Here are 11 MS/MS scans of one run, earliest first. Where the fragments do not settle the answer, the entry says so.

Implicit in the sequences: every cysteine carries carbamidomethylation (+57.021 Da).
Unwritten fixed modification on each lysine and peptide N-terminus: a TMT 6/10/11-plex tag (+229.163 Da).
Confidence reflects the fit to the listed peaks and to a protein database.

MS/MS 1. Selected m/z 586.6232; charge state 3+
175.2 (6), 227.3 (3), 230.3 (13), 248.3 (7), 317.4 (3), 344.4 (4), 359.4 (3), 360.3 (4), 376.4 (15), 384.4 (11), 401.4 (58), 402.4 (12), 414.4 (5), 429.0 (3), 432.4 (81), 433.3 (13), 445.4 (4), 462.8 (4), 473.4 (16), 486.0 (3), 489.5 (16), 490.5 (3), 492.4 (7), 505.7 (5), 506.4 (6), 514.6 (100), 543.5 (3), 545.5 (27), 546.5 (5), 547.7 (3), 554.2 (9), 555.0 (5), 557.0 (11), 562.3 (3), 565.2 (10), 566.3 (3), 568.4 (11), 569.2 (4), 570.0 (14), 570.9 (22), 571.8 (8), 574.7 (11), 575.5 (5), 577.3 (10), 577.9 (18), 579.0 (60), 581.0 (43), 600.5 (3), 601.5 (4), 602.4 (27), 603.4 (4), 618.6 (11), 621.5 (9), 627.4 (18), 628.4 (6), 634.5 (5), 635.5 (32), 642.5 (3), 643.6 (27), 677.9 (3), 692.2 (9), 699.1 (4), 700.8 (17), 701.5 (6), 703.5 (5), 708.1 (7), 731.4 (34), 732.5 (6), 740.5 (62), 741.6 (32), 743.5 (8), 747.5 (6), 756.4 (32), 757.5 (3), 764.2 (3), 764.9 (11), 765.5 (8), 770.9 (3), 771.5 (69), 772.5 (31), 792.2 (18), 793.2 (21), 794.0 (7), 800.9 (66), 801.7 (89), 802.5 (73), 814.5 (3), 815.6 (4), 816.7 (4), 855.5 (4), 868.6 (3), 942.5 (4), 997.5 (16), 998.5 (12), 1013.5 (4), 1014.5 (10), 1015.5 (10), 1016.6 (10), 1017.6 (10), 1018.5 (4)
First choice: NEEEGNSEEIK plus a sodium ion in place of a proton (+21.982 Da), site not determined
Certainty: high
Interpreted peaks:
344.4: b1
376.4: y1
429.0: y5²⁺
445.4: a2
473.4: b2
486.0: y6²⁺
489.5: y2
490.5: y2 iso1
514.6: y7²⁺
570.0: y8-H2O²⁺
570.9: b8²⁺
579.0: y8²⁺
581.0: prec-H2O³⁺
600.5: y3-H2O
602.4: b3
603.4: b3 iso1
618.6: y3
635.5: b9²⁺
643.6: y9²⁺
692.2: b10²⁺
708.1: y10²⁺
731.4: b4
732.5: b4 iso1

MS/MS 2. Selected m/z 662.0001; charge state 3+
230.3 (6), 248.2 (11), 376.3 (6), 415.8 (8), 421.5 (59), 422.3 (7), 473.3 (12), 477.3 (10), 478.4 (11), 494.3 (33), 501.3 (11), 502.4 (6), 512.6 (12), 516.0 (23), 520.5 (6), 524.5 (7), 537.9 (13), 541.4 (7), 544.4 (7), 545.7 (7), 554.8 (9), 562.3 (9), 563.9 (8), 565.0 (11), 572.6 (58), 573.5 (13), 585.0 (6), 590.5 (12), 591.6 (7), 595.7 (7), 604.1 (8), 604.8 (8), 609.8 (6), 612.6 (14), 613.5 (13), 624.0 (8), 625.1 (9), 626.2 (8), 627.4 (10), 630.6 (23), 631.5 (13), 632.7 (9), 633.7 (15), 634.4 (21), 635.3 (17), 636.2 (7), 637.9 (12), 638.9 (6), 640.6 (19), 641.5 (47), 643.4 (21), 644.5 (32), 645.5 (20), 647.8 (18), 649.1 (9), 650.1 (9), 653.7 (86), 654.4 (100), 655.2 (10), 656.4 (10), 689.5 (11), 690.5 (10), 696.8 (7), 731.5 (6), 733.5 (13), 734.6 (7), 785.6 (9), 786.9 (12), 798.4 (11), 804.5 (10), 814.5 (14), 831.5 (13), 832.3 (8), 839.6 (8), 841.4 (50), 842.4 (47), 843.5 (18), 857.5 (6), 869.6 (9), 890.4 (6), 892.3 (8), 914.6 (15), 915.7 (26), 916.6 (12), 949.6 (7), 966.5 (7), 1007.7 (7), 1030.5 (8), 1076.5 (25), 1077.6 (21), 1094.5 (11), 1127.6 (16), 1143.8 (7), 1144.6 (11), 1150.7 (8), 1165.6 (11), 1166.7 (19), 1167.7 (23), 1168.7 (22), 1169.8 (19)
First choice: none found

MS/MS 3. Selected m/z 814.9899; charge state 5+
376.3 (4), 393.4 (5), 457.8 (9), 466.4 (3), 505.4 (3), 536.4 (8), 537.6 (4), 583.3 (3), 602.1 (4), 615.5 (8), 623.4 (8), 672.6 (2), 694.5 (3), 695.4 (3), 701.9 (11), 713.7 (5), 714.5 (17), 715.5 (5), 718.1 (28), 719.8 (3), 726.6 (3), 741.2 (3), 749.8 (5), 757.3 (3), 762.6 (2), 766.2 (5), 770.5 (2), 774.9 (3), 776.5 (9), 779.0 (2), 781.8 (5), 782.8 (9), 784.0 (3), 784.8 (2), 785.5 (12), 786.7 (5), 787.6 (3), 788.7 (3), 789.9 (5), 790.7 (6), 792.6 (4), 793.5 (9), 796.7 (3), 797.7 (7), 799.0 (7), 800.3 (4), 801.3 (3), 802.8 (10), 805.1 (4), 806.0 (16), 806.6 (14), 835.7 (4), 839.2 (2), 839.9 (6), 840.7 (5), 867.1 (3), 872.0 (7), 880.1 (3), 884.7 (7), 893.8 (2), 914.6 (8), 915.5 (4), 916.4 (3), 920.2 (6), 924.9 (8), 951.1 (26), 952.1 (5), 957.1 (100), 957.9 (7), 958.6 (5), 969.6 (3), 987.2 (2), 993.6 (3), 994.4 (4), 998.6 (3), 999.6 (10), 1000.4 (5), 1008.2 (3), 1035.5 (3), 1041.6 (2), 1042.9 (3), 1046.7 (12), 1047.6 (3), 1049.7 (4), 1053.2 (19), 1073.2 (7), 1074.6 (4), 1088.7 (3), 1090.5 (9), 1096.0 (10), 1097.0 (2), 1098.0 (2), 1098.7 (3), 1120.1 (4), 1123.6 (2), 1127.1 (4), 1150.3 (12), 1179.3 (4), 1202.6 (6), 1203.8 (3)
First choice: GTLGGVAECQPGTGQCFCKPHVCGQACASCK with an M+1 precursor
Certainty: very high
Matched intensity: 38% | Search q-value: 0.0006
Interpreted peaks:
376.3: y1
457.8: b8²⁺
536.4: y2
615.5: b5
623.4: y3
694.5: y4
714.5: b6
715.5: b6 iso1
785.5: b7
786.7: b7 iso1
914.6: b8
915.5: b8 iso1
957.1: y21³⁺
999.6: y22³⁺
1053.2: y23³⁺
1074.6: b9
1096.0: y24³⁺
1150.3: b28³⁺
1202.6: b10
1203.8: b10 iso1

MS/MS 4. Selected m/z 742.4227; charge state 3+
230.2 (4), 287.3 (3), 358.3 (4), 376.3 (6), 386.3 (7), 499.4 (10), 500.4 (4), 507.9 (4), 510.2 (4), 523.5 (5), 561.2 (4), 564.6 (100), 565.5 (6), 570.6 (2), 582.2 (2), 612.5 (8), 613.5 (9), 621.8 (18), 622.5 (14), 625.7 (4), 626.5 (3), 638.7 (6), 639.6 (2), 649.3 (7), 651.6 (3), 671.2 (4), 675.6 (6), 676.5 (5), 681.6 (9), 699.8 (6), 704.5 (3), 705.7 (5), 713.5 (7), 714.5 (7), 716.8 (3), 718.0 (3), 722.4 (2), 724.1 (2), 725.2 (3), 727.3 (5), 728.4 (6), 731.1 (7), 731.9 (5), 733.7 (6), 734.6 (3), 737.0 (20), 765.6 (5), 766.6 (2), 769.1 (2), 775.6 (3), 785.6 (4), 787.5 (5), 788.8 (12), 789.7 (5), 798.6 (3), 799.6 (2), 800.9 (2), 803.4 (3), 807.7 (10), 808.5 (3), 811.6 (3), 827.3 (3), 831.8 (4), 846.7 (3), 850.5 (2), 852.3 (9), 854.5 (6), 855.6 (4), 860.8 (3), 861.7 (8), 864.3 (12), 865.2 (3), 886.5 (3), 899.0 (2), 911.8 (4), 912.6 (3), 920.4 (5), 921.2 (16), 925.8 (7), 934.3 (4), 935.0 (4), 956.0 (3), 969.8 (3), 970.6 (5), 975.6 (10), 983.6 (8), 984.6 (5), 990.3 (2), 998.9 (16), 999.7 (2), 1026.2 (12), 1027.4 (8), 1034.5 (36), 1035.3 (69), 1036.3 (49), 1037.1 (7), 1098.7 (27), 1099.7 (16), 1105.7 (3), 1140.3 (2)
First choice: none found

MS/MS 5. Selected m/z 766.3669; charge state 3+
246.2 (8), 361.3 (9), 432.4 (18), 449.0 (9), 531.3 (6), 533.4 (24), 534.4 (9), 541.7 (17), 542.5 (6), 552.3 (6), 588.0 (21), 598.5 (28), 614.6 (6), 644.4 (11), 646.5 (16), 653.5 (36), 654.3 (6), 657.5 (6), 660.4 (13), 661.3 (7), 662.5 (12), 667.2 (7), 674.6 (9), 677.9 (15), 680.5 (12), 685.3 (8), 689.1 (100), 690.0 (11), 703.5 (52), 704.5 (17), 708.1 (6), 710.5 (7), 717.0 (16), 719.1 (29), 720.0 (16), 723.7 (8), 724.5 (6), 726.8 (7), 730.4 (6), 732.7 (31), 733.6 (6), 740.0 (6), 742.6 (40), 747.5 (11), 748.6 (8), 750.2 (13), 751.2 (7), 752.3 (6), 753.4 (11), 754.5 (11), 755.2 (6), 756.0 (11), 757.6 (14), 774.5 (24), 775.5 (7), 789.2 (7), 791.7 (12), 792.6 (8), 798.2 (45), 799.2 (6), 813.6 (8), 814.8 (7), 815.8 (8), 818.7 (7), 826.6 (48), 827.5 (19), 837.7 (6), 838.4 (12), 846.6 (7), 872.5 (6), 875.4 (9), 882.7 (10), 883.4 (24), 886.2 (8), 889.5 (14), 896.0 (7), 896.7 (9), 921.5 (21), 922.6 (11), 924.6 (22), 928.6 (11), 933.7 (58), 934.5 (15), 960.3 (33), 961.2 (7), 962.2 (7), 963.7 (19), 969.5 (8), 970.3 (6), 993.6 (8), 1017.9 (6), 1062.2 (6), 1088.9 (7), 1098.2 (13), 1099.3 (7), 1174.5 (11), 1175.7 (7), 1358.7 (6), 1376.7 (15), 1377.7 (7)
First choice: no peptide assigned

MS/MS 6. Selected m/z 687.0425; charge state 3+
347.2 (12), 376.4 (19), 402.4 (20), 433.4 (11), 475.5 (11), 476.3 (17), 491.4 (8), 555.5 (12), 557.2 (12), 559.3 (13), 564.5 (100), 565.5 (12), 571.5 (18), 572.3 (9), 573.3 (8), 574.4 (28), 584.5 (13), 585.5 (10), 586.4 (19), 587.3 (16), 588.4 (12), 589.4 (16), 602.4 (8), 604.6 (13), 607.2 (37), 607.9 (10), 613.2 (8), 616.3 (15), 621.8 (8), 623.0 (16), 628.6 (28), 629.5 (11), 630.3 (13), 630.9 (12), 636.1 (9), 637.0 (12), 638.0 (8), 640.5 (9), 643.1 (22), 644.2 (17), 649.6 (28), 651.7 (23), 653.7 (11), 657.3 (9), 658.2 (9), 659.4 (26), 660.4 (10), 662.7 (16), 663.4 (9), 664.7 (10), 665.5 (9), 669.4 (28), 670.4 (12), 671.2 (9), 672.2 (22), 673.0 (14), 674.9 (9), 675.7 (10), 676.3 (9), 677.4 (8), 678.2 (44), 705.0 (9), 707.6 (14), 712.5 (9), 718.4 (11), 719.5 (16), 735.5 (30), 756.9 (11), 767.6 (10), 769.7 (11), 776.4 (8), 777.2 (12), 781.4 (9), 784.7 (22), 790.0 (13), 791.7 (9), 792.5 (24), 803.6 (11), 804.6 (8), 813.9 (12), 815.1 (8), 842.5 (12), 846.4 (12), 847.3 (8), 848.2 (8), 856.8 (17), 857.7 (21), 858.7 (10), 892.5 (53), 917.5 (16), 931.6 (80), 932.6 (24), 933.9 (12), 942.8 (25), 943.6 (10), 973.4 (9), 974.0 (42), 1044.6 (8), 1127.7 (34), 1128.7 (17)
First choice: LESMLQPLAQELEATR with an M+1 precursor
Certainty: very high
Matched intensity: 29% | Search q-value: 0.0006
Interpreted peaks:
347.2: y3
476.3: y4
559.3: b3
564.5: y10²⁺
571.5: b8²⁺
589.4: y5
607.2: b9²⁺
628.6: y11²⁺
718.4: y6
735.5: b11²⁺
803.6: b5
846.4: y7
847.3: y7 iso1
917.5: y8
931.6: b6
932.6: b6 iso1
1127.7: y10
1128.7: y10 iso1

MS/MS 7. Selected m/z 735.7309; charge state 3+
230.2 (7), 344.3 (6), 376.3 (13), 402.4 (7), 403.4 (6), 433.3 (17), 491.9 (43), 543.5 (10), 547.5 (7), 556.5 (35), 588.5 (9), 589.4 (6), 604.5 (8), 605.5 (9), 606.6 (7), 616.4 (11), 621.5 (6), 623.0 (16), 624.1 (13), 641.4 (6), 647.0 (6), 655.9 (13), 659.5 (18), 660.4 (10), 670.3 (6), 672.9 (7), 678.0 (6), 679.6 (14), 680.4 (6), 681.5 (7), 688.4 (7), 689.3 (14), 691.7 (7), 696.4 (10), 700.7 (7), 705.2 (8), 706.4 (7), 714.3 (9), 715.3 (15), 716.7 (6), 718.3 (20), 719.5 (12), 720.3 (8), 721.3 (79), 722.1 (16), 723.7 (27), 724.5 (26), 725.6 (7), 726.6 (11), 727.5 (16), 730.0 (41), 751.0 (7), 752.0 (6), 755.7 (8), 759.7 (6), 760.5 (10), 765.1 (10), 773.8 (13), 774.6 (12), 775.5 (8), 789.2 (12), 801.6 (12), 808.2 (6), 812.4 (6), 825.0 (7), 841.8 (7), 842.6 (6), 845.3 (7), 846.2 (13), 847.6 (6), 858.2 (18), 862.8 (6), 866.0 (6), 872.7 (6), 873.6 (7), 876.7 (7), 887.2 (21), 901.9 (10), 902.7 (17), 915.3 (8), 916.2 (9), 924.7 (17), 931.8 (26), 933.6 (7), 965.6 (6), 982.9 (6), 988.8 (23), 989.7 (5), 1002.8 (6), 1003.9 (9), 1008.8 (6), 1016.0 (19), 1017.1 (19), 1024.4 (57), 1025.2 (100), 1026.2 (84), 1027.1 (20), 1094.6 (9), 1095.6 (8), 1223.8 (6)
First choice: unknown

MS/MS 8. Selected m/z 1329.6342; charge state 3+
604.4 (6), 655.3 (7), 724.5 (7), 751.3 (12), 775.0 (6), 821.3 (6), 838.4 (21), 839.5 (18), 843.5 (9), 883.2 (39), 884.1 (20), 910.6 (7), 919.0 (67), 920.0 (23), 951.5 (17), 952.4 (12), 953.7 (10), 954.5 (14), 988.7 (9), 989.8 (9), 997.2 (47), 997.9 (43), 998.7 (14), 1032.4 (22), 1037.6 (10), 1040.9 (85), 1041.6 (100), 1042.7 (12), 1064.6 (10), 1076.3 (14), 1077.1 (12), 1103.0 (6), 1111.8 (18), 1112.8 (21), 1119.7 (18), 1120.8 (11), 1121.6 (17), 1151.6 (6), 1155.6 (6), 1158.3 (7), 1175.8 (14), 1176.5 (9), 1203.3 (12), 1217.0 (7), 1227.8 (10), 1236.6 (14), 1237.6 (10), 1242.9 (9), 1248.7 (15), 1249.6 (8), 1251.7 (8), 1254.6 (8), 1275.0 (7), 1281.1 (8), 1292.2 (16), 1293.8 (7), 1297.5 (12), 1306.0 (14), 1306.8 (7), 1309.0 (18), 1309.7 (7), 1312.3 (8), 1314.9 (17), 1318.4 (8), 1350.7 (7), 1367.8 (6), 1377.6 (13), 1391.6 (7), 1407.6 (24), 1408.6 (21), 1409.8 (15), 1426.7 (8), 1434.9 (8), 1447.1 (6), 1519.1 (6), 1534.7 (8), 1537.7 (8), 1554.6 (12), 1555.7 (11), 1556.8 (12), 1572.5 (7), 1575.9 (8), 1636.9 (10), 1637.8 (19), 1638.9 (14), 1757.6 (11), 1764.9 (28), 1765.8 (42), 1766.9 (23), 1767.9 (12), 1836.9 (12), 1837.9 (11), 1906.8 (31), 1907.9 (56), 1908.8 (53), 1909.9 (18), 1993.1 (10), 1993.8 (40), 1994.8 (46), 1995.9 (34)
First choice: LADWQYIEECVQ[+0.9840]AASPMPLFGNGDILSFEDANR
Certainty: high
Alternatives: LADWQYIEECVQAASPMPLFGN[+0.9840]GDILSFEDANR, very low
The peaks do not settle the modification site.
Matched intensity: 52% | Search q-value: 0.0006
Interpreted peaks under the best match:
604.4: y5
751.3: y6
821.3: y7-NH3
838.4: y7
843.5: b5
883.2: y16²⁺
919.0: b13²⁺
951.5: y8
952.4: y8 iso1
997.2: y18²⁺
997.9: b15²⁺
1037.6: b16-H2O²⁺
1040.9: y19²⁺
1064.6: y9
1076.3: y20²⁺
1111.8: y21²⁺ or b17²⁺
1119.7: b7
1120.8: b7 iso1
1151.6: b18-H2O²⁺
1176.5: y22²⁺
1236.6: y11
1237.6: y11 iso1
1248.7: b8
1249.6: b8 iso1
1306.0: y24²⁺
1350.7: y12
1377.6: b9
1407.6: y13
1408.6: y13 iso1
1434.9: y26²⁺
1554.6: y14
1555.7: y14 iso1
1636.9: y29²⁺
1764.9: y16
1765.8: b12
1766.9: b12 iso1
1836.9: b13
1837.9: b13 iso1
1906.8: b32²⁺
1907.9: b14
1908.8: b14 iso1

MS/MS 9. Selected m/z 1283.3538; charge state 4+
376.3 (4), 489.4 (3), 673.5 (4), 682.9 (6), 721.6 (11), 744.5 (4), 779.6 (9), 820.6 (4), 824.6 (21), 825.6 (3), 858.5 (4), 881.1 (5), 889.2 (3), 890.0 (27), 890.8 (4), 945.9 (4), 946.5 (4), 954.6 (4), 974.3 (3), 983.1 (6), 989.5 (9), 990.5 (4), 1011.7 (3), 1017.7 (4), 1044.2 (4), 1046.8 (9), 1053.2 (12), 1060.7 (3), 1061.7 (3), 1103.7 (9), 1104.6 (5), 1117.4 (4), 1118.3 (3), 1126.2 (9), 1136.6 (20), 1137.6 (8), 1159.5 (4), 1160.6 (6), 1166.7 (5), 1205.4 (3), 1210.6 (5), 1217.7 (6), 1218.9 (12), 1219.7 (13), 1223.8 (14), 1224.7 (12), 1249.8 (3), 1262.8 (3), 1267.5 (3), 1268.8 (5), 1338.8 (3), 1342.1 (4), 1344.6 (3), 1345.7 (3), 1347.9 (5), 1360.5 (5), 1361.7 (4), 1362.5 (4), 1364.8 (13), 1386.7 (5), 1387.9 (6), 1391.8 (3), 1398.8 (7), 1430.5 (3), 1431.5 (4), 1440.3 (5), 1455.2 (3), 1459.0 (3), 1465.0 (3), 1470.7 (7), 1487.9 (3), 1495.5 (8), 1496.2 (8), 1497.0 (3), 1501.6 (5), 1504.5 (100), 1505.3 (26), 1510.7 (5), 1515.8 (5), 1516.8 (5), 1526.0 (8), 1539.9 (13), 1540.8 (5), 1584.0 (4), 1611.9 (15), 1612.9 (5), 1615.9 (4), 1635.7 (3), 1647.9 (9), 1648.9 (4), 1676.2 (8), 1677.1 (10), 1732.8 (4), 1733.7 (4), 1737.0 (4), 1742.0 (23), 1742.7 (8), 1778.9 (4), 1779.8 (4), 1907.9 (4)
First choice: AWWANMFSYDNYEGSAPNLFVWNDMNEPSVFNGPEVTMLK with an M+1 precursor
Certainty: high
Matched intensity: 56% | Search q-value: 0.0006
Interpreted peaks:
376.3: y1
489.4: y2
673.5: b3
721.6: y4
744.5: b4
820.6: y5
824.6: y13²⁺
858.5: b5
890.0: b12²⁺
989.5: b6
990.5: b6 iso1
1046.8: y7
1103.7: y8
1104.6: y8 iso1
1126.2: y18²⁺
1136.6: b7
1137.6: b7 iso1
1217.7: y9
1223.8: b8
1224.7: b8 iso1
1268.8: y20²⁺
1364.8: y10
1386.7: b9
1398.8: y22²⁺
1440.3: b22²⁺
1495.5: y24-H2O²⁺
1501.6: b10
1504.5: y24²⁺
1539.9: y25²⁺
1611.9: y27²⁺
1615.9: b11
1647.9: y13
1648.9: y13 iso1
1742.0: b27²⁺
1778.9: b12
1779.8: b12 iso1
1907.9: b13

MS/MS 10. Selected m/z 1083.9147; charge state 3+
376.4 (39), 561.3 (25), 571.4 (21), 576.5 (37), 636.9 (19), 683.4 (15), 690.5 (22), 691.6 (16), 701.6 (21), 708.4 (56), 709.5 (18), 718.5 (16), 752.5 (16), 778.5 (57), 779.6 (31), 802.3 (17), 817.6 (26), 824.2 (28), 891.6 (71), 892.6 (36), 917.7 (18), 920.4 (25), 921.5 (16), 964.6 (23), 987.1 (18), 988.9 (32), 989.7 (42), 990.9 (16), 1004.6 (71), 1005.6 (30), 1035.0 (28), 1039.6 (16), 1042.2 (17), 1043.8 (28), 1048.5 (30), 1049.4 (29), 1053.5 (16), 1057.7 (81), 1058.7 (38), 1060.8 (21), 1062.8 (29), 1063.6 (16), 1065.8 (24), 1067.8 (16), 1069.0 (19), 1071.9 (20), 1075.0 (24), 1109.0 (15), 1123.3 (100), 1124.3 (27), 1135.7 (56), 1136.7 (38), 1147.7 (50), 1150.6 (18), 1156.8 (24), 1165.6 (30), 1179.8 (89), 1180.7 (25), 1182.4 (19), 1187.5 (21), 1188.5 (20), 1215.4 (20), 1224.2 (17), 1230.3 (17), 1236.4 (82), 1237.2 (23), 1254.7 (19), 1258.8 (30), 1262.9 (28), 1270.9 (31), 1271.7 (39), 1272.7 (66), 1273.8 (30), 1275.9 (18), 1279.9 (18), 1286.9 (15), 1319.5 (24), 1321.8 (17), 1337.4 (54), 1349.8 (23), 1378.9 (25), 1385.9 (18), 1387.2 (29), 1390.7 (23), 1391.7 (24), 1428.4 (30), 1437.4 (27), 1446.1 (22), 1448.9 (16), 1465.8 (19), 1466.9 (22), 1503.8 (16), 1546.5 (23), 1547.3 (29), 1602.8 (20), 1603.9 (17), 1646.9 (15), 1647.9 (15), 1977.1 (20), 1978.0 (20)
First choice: ETTFPDQVQDLVFNLHMILSDTVK with an M+1 precursor
Certainty: high
Matched intensity: 58% | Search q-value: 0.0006
Interpreted peaks:
376.4: y1
561.3: b3
576.5: y3
636.9: y9²⁺
690.5: b4-H2O
701.6: y16³⁺
708.4: b4
709.5: b4 iso1
778.5: y5
779.6: y5 iso1
824.2: y12²⁺
891.6: y6
892.6: y6 iso1
920.4: b6
921.5: b6 iso1
988.9: b15²⁺
1004.6: y7
1005.6: y7 iso1
1048.5: b7
1057.7: b16²⁺
1123.3: b17²⁺
1135.7: y8
1136.7: y8 iso1
1147.7: b8
1165.6: y18²⁺
1179.8: b18²⁺
1236.4: b19²⁺
1272.7: y9
1273.8: y9 iso1
1279.9: b20²⁺
1337.4: b21²⁺
1378.9: b22-H2O²⁺
1385.9: y10
1390.7: b10
1391.7: b10 iso1
1428.4: b23-H2O²⁺
1437.4: b23²⁺
1446.1: y23²⁺
1503.8: b11
1602.8: b12
1603.9: b12 iso1
1646.9: y12
1647.9: y12 iso1
1977.1: b15
1978.0: b15 iso1

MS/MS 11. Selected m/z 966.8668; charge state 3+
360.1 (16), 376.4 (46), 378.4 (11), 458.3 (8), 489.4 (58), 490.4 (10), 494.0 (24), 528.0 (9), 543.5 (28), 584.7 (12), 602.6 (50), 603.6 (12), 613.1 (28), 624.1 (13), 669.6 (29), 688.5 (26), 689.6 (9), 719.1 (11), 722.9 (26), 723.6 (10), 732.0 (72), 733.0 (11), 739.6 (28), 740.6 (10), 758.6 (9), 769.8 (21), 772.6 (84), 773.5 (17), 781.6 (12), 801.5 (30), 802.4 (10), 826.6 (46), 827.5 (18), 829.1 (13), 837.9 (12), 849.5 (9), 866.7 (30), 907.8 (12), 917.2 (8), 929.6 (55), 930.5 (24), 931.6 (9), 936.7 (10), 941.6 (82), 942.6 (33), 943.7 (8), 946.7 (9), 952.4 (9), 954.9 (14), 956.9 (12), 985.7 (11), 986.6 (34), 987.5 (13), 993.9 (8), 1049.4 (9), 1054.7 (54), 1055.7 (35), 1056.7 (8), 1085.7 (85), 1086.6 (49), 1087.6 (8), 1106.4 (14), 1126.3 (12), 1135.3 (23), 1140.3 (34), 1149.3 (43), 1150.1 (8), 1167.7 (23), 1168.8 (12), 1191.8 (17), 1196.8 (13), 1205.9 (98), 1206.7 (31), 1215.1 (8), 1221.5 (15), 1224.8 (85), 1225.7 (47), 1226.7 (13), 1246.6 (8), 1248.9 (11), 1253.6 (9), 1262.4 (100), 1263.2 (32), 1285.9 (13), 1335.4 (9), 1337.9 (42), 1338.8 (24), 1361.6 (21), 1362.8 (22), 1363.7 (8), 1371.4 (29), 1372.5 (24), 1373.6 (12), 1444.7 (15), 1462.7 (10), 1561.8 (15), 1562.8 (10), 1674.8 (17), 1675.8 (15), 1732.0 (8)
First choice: VETELQ[+0.9840]GVCDTVLGLLDSHLIK
Certainty: low
Interpreted peaks:
376.4: y1
458.3: b2
489.4: y2
490.4: y2 iso1
528.0: y7²⁺
602.6: y3
603.6: y3 iso1
613.1: y9²⁺
669.6: y10²⁺
688.5: b4
689.6: b4 iso1
719.1: y11²⁺
722.9: b11-H2O²⁺
732.0: b11²⁺
739.6: y4
740.6: y4 iso1
769.8: y12²⁺
772.6: b12-H2O²⁺
781.6: b12²⁺
801.5: b5
802.4: b5 iso1
826.6: y5
827.5: y5 iso1
829.1: b13-H2O²⁺
837.9: b13²⁺
866.7: b14²⁺
941.6: y6
942.6: y6 iso1
956.9: y15²⁺
1054.7: y7
1055.7: y7 iso1
1106.4: y18²⁺
1140.3: b19-H2O²⁺
1149.3: b19²⁺
1167.7: y8
1168.8: y8 iso1
1196.8: b20-H2O²⁺
1205.9: b20²⁺
1221.5: y20²⁺
1224.8: y9
1225.7: y9 iso1
1246.6: b9
1262.4: b21²⁺
1285.9: y21²⁺
1337.9: y10
1338.8: y10 iso1
1361.6: b10
1362.8: b10 iso1
1444.7: b11-H2O
1462.7: b11
1561.8: b12
1562.8: b12 iso1
1674.8: b13
1675.8: b13 iso1
1732.0: b14

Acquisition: Sampled organism(s): Homo sapiens. Digestion protease: trypsin. The instrument in this experiment was Orbitrap Fusion Lumos; ions were fragmented by CID. Expect fragment mass errors of up to 0.5 m/z.